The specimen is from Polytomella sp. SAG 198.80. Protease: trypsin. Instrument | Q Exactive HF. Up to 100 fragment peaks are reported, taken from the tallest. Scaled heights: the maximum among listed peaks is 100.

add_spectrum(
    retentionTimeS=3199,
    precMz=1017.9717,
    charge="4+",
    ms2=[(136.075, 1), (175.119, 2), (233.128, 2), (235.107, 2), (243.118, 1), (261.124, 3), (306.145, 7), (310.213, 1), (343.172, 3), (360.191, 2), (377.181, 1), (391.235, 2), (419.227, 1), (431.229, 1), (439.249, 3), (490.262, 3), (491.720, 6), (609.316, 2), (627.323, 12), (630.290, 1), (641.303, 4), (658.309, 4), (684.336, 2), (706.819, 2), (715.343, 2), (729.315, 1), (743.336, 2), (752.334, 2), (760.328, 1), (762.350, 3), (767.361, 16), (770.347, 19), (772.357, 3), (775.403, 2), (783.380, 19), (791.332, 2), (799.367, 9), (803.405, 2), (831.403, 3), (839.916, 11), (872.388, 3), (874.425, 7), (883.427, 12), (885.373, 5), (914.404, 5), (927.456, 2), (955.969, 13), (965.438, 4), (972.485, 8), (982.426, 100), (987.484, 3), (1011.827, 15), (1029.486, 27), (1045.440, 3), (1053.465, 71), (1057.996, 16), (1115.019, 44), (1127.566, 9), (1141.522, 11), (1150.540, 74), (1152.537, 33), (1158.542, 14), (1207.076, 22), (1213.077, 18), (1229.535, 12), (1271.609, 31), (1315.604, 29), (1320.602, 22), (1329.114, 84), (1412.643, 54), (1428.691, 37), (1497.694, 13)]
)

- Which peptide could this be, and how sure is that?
  RGEPPFSMDANLLHISYEGNALEDPYVAPDESMFTR - 99%

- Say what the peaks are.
  982.426 -> y8, 1329.114 -> b24(2+), 1150.540 -> b21(2+), 1053.465 -> y9, 1412.643 -> y12, 1115.019 -> b20(2+), 1428.691 -> b13, 1152.537 -> y10, 1271.609 -> b23(2+), 1315.604 -> b12, 1029.486 -> b18(2+), 1207.076 -> b22(2+), 1320.602 -> b24-17(2+), 770.347 -> y6, 783.380 -> b14(2+), 1057.996 -> b19(2+), 767.361 -> b21(3+), 955.969 -> b17-18(2+), 883.427 -> b16(2+), 839.916 -> b15(2+), 1141.522 -> b21-18(2+), 874.425 -> b16-18(2+), 491.720 -> y8(2+), 885.373 -> y7, 641.303 -> y5, 658.309 -> b12(2+), 261.124 -> PY internal, 831.403 -> b15-17(2+), 343.172 -> b3, 233.128 -> PY-28 internal, 235.107 -> FS internal, 706.819 -> y12(2+), 360.191 -> PYV internal, 175.119 -> y1, 752.334 -> y6-18, 684.336 -> b6, 377.181 -> b7-18(2+), 431.229 -> PYVA internal, 136.075 -> immonium Y